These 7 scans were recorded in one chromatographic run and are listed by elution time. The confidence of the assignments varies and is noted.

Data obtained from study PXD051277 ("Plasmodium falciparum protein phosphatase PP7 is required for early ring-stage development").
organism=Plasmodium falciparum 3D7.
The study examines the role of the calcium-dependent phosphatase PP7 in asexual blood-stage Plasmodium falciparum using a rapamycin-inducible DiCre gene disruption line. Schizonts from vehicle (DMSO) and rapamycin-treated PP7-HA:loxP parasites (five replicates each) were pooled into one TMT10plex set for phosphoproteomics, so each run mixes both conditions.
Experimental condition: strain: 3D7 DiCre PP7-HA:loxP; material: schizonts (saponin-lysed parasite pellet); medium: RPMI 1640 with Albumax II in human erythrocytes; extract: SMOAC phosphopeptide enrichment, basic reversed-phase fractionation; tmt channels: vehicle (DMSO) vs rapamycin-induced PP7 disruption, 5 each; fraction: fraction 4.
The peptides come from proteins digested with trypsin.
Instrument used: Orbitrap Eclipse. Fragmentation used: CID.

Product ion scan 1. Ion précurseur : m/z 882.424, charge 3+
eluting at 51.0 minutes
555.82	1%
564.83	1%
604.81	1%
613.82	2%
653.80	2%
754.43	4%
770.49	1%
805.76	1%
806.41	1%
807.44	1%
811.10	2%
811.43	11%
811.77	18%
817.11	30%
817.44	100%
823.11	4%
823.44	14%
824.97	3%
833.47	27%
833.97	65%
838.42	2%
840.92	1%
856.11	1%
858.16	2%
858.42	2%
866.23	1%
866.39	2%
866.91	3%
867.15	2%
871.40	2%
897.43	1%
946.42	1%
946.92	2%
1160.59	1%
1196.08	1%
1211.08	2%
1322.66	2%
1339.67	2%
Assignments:
| m/z | ion |
|---|---|
| 754.43 | y4 |
| 1339.67 | y9 |
| 653.80 | b6 2+ |
| 946.42 | b11 2+ |
| 1322.66 | y9-NH3 |
| 770.49 | b3-H3PO4 |
| 604.81 | b6-H3PO4 2+ |
| 897.43 | b11-H3PO4 2+ |
| 946.92 | b11 2+ isotope |
Proposed sequence: [+229.1629]-K[+229.1629]NS[+79.9663]S[+79.9663]RDELNNDTYNK[+229.1629] (weak)

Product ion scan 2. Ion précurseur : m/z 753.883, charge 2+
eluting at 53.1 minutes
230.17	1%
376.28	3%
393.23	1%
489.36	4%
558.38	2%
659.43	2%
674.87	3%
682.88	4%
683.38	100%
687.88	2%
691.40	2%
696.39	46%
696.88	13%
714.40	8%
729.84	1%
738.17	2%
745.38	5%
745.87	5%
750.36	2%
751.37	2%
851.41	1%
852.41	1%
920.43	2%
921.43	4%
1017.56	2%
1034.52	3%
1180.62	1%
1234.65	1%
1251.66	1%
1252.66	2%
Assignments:
| m/z | ion |
|---|---|
| 376.28 | y1 +K[+229.1629] |
| 489.36 | y2 +L |
| 393.23 | b1 +[+229.1629]-Y |
| 750.36 | b4 +NNE |
| 851.41 | b5 +T |
| 558.38 | y3-H3PO4 |
| 659.43 | y4-H3PO4 |
| 920.43 | b6-H3PO4 |
| 230.17 | cleaved tag |
| 852.41 | b5 isotope |
Proposed sequence: [+229.1629]-YNNETS[+79.9663]LK[+229.1629] (strong)
Chemical formula: C57[13C]8H106N13[15N]2O23P; Share of listed intensity explained: 8%; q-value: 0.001

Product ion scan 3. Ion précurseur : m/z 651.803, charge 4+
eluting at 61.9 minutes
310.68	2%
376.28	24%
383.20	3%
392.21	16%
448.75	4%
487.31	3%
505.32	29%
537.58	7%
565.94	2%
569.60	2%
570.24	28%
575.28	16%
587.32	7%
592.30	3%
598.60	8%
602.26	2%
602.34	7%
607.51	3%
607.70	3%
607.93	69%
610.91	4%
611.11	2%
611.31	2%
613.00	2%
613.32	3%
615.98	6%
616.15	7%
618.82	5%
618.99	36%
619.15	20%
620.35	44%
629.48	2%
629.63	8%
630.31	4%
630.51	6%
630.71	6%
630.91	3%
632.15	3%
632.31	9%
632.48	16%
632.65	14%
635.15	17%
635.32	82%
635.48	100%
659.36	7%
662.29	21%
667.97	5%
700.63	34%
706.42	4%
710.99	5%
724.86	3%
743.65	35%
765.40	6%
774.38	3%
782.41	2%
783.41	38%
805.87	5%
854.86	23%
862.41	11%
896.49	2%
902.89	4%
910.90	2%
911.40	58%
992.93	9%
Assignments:
| m/z | ion |
|---|---|
| 376.28 | y1 +K[+229.1629] |
| 505.32 | y2 +E |
| 620.35 | y3 +D |
| 310.68 | y3 2+ |
| 783.41 | y4 +Y |
| 392.21 | y4 2+ |
| 896.49 | y5 +L |
| 448.75 | y5 2+ |
| 592.30 | b8 2+ |
| 854.86 | b12 2+ |
| 570.24 | b12 3+ |
| 911.40 | b13 2+ +L |
| 607.93 | b13 3+ |
| 992.93 | b14 2+ +Y |
| 662.29 | b14 3+ |
| 700.63 | b15 3+ +D |
| 743.65 | b16 3+ +E |
| 487.31 | y2-H2O |
| 602.34 | y3-H2O |
| 765.40 | y4-H2O |
| 383.20 | y4-H2O 2+ |
| 805.87 | b12-H3PO4 2+ |
| 862.41 | b13-H3PO4 2+ |
| 902.89 | b13-NH3 2+ |
Proposed sequence: [+229.1629]-SNHHHNNIS[+79.9663]DNELYDEK[+229.1629] (strong)
Chemical formula: C101[13C]8H165N30[15N]2O40P; Share of listed intensity explained: 52%; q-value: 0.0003

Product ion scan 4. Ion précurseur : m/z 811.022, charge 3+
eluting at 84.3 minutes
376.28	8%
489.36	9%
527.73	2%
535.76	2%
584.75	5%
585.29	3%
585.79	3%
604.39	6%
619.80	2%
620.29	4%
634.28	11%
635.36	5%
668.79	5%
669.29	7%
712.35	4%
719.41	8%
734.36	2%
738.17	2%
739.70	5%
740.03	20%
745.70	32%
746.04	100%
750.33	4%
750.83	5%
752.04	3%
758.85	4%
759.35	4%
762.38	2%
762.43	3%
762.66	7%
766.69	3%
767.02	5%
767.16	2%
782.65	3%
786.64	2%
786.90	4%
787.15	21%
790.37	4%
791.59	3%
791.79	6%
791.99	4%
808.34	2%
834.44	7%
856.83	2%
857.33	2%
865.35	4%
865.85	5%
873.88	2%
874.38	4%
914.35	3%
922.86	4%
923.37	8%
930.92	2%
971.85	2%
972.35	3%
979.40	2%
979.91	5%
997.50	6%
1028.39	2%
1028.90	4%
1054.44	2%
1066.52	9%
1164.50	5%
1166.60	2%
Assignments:
| m/z | ion |
|---|---|
| 376.28 | y1 +K[+229.1629] |
| 489.36 | y2 +I |
| 604.39 | y3 +D |
| 719.41 | y4 +D |
| 834.44 | y5 +D |
| 997.50 | y6 +Y |
| 1164.50 | y7 +S[+79.9663] |
| 635.36 | b3 +[+229.1629]-EYI |
| 1054.44 | b6 +HS[+79.9663]D |
| 527.73 | b6 2+ |
| 584.75 | b7 2+ +N |
| 634.28 | b8 2+ +V |
| 856.83 | b11 2+ +S[+79.9663]YD |
| 971.85 | b13 2+ +DD |
| 1028.39 | b14 2+ +I |
| 1066.52 | y7-H3PO4 |
| 535.76 | b7-H3PO4 2+ |
| 585.29 | b8-H3PO4 2+ |
| 668.79 | b9-H3PO4 2+ |
| 750.33 | b10-H3PO4 2+ |
| 865.35 | b12-H3PO4 2+ |
| 922.86 | b13-H3PO4 2+ |
| 979.40 | b14-H3PO4 2+ |
| 585.79 | b8-H3PO4 2+ isotope |
| 669.29 | b9-H3PO4 2+ isotope |
| 750.83 | b10-H3PO4 2+ isotope |
| 857.33 | b11 2+ isotope |
| 865.85 | b12-H3PO4 2+ isotope |
| 923.37 | b13-H3PO4 2+ isotope |
| 972.35 | b13 2+ isotope |
| 1028.90 | b14 2+ isotope |
Proposed sequence: [+229.1629]-EYIHS[+79.9663]DNVS[+79.9663]YDDDIK[+229.1629] (very strong)
Chemical formula: C94[13C]8H155N21[15N]2O41P2; Share of listed intensity explained: 36%; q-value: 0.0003

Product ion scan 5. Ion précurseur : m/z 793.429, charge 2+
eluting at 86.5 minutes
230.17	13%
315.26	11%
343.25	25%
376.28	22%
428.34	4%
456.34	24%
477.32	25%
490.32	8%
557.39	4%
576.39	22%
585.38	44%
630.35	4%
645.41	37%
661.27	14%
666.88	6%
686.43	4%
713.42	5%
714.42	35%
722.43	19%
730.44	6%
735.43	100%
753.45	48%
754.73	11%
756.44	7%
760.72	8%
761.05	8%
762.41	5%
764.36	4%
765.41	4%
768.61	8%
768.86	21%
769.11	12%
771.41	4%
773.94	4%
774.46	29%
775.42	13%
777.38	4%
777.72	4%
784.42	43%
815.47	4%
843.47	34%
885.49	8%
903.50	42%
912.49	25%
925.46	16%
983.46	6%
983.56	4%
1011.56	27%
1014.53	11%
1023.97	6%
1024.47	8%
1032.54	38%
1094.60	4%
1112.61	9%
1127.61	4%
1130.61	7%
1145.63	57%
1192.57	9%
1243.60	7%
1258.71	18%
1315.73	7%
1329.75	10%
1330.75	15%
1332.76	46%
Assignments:
| m/z | ion |
|---|---|
| 376.28 | y1 +K[+229.1629] |
| 477.32 | y2 +T |
| 576.39 | y3 +V |
| 1243.60 | y8 |
| 343.25 | b1 +[+229.1629]-L |
| 456.34 | b2 +L |
| 585.38 | b3 +E |
| 714.42 | b4 +E |
| 843.47 | b5 +E |
| 645.41 | y4-H3PO4 |
| 774.46 | y5-H3PO4 |
| 903.50 | y6-H3PO4 |
| 983.46 | y6-H2O |
| 1032.54 | y7-H3PO4 |
| 1145.63 | y8-H3PO4 |
| 912.49 | b6-H3PO4 |
| 1011.56 | b7-H3PO4 |
| 1112.61 | b8-H3PO4 |
| 1192.57 | b8-H2O |
| 315.26 | a1 |
| 428.34 | a2 |
| 557.39 | a3 |
| 686.43 | a4 |
| 815.47 | a5 |
| 784.42 | prec-H2O 2+ |
| 230.17 | cleaved tag |
Proposed sequence: [+229.1629]-LLEEES[+79.9663]VTK[+229.1629] (very strong)
Chemical formula: C61[13C]8H119N12[15N]2O25P; Share of listed intensity explained: 55%; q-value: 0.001

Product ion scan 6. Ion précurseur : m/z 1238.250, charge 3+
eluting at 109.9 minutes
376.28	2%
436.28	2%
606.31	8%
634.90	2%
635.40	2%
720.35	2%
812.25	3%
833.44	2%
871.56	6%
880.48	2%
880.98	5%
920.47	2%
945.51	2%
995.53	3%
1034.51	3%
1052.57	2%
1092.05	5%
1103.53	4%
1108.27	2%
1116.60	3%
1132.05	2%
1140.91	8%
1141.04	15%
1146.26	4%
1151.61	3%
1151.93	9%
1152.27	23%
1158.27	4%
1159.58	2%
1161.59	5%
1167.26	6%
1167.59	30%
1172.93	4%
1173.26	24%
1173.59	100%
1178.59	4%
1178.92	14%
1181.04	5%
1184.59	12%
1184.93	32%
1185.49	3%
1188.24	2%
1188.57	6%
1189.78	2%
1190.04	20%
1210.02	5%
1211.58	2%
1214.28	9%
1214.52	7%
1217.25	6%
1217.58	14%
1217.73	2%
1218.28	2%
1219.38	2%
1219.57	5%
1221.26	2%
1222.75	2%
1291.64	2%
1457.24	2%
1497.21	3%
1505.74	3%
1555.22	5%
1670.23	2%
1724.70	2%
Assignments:
| m/z | ion |
|---|---|
| 376.28 | y1 +K[+229.1629] |
| 871.56 | y5 |
| 436.28 | y5 2+ |
| 634.90 | y9 2+ |
| 880.48 | y13 2+ |
| 995.53 | y15 2+ +TE |
| 606.31 | b3 +[+229.1629]-NFD |
| 720.35 | b4 +N |
| 833.44 | b5 +L |
| 920.47 | b6 +S |
| 1034.51 | b7 +N |
| 1103.53 | b8-H3PO4 |
| 1217.58 | b9-H3PO4 |
| 635.40 | y9 2+ isotope |
Proposed sequence: [+229.1629]-NFDNLSNS[+79.9663]NS[+79.9663]QITEM[+15.9949]TNEQGVIPLREK[+229.1629] (weak) / [+229.1629]-NFDNLSNS[+79.9663]NSQIT[+79.9663]EM[+15.9949]TNEQGVIPLREK[+229.1629] (very weak) / [+229.1629]-NFDNLSNSNS[+79.9663]QIT[+79.9663]EM[+15.9949]TNEQGVIPLREK[+229.1629] (very weak)

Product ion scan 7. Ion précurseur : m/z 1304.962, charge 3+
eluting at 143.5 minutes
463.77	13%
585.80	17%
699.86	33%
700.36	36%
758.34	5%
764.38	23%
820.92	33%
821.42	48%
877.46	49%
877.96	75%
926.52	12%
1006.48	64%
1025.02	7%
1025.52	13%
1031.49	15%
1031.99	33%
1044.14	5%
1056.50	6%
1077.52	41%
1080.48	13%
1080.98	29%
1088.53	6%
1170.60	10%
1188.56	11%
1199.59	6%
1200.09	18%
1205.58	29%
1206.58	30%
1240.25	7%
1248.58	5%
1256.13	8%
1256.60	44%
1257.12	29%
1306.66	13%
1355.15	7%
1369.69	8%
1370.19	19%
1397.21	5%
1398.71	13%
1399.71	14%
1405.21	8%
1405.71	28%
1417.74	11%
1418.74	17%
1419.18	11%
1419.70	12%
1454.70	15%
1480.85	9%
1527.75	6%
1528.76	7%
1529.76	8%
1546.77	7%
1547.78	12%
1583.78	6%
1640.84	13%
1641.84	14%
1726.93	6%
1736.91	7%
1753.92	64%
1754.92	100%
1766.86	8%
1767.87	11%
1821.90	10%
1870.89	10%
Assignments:
| m/z | ion |
|---|---|
| 1006.48 | y8 |
| 1077.52 | y9 +A |
| 1205.58 | y10 +Q |
| 1417.74 | y12 +IV |
| 1546.77 | y13 +E |
| 1766.86 | y15 +GY |
| 1080.48 | y18 2+ +PS[+79.9663]E |
| 926.52 | b6 |
| 463.77 | b6 2+ |
| 1170.60 | b8 +ED |
| 585.80 | b8 2+ |
| 1398.71 | b10 +LD |
| 699.86 | b10 2+ |
| 1527.75 | b11 +E |
| 764.38 | b11 2+ |
| 1640.84 | b12 +L |
| 820.92 | b12 2+ |
| 1753.92 | b13 +L |
| 877.46 | b13 2+ |
| 1248.58 | b19 2+ |
| 1188.56 | y10-NH3 |
| 1399.71 | y12-H2O |
| 700.36 | y12-H2O 2+ |
| 1528.76 | y13-H2O |
| 1529.76 | y13-NH3 |
| 1031.49 | y18-H3PO4 2+ |
| 1736.91 | b13-NH3 |
| 1025.02 | b16-H3PO4 2+ |
| 1199.59 | b19-H3PO4 2+ |
| 1256.13 | b20-H3PO4 2+ |
| 1369.69 | b22-H3PO4 2+ |
| 1405.21 | b23-H3PO4 2+ |
| 821.42 | b12 2+ isotope |
| 877.96 | b13 2+ isotope |
| 1025.52 | b16-H3PO4 2+ isotope |
| 1031.99 | y18-H3PO4 2+ isotope |
| 1080.98 | y18 2+ isotope |
| 1206.58 | y10 isotope |
| 1370.19 | b22-H3PO4 2+ isotope |
| 1418.74 | y12 isotope |
| 1547.78 | y13 isotope |
| 1641.84 | b12 isotope |
| 1754.92 | b13 isotope |
| 1767.87 | y15 isotope |
Proposed sequence: [+229.1629]-NRPLTDEDLDELLPS[+79.9663]EGYEIVQAPEEYEAIR (strong)
Chemical formula: C165[13C]4H264N40[15N]O63P; Share of listed intensity explained: 80%; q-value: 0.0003